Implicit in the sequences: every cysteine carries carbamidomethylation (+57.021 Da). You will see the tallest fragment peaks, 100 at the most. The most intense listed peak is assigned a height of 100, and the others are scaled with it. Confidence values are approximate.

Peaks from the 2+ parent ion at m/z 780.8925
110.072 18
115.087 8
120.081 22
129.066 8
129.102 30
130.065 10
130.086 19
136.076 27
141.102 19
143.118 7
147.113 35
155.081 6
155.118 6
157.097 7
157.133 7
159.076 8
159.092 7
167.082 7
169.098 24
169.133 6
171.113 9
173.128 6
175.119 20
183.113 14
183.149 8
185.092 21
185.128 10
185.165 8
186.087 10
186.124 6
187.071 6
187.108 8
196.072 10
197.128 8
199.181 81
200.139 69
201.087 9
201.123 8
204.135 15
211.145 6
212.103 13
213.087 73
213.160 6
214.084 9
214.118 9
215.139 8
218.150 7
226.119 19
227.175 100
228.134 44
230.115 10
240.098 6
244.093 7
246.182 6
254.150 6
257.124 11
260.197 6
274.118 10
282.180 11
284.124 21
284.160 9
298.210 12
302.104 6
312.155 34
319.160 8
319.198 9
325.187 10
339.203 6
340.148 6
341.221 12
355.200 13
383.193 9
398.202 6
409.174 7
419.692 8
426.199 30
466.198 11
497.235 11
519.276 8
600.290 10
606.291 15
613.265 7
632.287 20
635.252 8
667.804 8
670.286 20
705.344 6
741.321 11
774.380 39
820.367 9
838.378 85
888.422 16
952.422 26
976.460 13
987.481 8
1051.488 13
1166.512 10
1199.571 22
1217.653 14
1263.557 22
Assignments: y1 147.113 | y2 204.135 | y3 319.160 | y4 466.198 | y5 613.265 | y6 670.286 | y7 741.321 | y8 838.378 | y8++ 419.692 | y9 952.422 | y10 1051.488 | y11 1166.512 | y12 1263.557 | y12++ 632.287 | y13++ 667.804 | b2 227.175 | b3 298.210 | y1-H2O 129.102 | y1-NH3 130.086 | y2-H2O 186.124 | y2-NH3 187.108 | y6-CH4SO 606.291 | y8-CH4SO 774.380 | y8-H2O 820.367 | y9-CH4SO 888.422 | y12-CH4SO 1199.571 | y12-CH4SO++ 600.290 | a2 199.181 | PAG internal 226.119 | LAP internal 282.180 | APD internal 284.124 | PDV internal 312.155 | APDV internal 383.193 | PDVN internal 426.199 | PAGFM(ox)D internal 635.252 | imm. F 120.081
Peptide: LLAPDVNPAGFM(ox)DGK
Confidence: confident, 99%
Mods: oxidation on M12; Chemical formula: C69H109N17O22S; Precursor error: +3.2 ppm; Share of listed intensity explained: 51%; Protein match: Non-muscle myosin heavy chain II (nmy-2, Q22869); Position in protein: 740-754; Protein's organism: Caenorhabditis elegans; Order not fixed by the main ion series: none

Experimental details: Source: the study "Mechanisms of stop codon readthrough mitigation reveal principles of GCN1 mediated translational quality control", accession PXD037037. The study covers Caenorhabditis elegans and Homo sapiens. The enzyme used for digestion was trypsin. The measurements used Q Exactive HF as the mass spectrometer and HCD for fragmentation.